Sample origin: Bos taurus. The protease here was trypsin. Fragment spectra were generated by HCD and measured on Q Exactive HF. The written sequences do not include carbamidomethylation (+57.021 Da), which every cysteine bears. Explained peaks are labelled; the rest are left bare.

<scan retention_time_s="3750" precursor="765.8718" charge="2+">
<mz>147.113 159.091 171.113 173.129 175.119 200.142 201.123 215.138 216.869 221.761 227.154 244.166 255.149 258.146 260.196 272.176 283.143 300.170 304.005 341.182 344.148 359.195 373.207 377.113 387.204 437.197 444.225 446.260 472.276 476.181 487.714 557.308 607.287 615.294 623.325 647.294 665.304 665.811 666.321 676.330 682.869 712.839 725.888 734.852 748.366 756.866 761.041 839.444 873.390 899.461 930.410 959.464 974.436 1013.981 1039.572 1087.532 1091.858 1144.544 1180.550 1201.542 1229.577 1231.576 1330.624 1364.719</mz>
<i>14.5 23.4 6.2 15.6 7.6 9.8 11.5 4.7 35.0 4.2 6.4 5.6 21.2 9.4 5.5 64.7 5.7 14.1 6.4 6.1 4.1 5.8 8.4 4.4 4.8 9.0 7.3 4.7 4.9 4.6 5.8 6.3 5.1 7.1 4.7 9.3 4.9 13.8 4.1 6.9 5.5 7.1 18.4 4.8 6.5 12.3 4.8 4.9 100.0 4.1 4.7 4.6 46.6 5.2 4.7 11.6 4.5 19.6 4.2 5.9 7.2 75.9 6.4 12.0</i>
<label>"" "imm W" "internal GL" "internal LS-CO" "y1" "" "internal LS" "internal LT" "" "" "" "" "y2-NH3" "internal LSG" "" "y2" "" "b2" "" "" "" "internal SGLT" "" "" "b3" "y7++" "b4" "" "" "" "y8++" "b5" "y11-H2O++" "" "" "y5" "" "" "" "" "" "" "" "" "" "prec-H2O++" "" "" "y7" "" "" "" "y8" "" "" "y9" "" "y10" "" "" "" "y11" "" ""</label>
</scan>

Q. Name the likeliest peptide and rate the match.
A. WLSGLTPEQSCPR (prob. 0.99)

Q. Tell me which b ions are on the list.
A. b2, b3, b4 and b5.